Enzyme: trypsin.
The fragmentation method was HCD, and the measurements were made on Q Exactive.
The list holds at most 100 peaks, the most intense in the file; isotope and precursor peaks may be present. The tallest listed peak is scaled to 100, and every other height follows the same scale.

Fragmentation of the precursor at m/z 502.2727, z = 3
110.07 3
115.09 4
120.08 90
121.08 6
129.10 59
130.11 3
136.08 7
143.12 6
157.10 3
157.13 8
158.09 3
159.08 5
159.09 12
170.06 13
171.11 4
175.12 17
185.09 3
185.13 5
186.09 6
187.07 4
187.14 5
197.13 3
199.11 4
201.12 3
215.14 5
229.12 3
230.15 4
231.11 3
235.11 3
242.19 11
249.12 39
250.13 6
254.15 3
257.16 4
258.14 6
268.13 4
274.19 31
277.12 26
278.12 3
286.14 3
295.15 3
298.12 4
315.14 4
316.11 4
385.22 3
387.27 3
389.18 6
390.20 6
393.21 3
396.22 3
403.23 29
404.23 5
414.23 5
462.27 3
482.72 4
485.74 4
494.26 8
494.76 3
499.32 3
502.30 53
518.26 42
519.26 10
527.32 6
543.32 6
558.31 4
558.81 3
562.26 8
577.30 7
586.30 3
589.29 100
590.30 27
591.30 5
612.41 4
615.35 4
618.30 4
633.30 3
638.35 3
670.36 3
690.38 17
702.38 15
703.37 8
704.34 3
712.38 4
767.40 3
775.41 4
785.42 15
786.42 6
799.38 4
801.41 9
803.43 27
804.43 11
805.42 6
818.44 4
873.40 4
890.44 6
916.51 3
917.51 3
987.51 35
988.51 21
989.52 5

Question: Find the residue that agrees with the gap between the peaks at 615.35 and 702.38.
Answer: The gap is 87.03, which matches serine (S), residue mass 87.03.

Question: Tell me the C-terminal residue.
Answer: Arginine, i.e. R.

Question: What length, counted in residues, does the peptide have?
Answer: 13 residues long.

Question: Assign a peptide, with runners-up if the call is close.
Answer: FELKPSTIADEVR
Posterior probability: 0.99
Other possibilities: -

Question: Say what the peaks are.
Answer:
ion	m/z
y5	589.29
imm F	120.08
y4	518.26
a2	249.12
y9	987.51
y2	274.19
y3	403.23
b7	803.43
y5 13C	590.30
b2	277.12
y9 13C	988.51
y1	175.12
b6	702.38
b7-H2O	785.42
b7 13C	804.43
int LK	242.19
y4 13C	519.26
y9++	494.26
int IA-CO	157.13
b7-H2O 13C	786.42
b3	390.20
imm F 13C	121.08
a2 13C	250.13
int IA	185.13
int AD-CO	159.08
int KPST	414.23
y5 13C2	591.30
y9 13C2	989.52
int TI	215.14
y3 13C	404.23
int TI-CO	187.14
int AD	187.07
int PST-H2O	268.13
int ADE	316.11
b5	615.35
y2-NH3	257.16
y10++	558.31
y10++ 13C	558.81
int EV	229.12
y5++	295.15
b8 13C	917.51
int PST	286.14
y1-NH3	158.09
int TI-H2O	197.13
int PS-CO	157.10
b8	916.51
b2 13C	278.12
int EV-CO	201.12
y9++ 13C	494.76
y12-H2O++	670.36
y3-H2O	385.22
int PS	185.09
b7-H2O++	393.21

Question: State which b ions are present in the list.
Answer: b2, b3, b5, b6, b7 and b8.